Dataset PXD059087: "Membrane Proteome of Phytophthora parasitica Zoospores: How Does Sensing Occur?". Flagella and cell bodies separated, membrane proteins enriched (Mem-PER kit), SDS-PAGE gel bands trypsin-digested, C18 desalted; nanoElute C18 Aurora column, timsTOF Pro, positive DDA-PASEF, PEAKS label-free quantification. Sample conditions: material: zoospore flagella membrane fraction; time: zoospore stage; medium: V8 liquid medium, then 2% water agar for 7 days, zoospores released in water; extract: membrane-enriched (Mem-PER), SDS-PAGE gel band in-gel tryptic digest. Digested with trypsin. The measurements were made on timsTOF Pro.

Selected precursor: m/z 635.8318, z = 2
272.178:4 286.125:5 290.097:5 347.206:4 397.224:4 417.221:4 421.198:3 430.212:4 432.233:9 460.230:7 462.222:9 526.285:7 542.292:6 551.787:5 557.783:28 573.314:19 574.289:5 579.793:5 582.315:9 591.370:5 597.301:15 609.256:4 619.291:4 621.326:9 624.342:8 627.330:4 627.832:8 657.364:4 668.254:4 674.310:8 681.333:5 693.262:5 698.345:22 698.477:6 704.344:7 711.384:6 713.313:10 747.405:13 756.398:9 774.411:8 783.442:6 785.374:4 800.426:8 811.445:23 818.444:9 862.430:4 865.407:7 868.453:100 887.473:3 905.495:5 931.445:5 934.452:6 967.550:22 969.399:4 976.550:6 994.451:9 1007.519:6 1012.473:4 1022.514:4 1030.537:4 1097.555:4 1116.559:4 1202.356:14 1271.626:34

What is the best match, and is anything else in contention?
GVM(+15.99)VGLTSYATR
Reliability: very strong

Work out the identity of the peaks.
868.453 = y8, 557.783 = y10++, 811.445 = y7, 698.345 = y6, 573.314 = b6, 597.301 = y5, 432.233 = a5, 460.230 = b5, 681.333 = y6-NH3, 286.125 = b3-H2O, 417.221 = internal-M(+15.99)VGL, 347.206 = y3

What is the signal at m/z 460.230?
The signal at m/z 460.230 corresponds to b5, namely the first 5 residues (GVMVG), charge 1+.

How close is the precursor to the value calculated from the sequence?
Referenced to the computed m/z of 635.8266, the error is +8.1 ppm.

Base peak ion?
It is y8 at m/z 868.453: the last 8 residues (GLTSYATR), charge 1+.

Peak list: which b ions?
b5 and b6.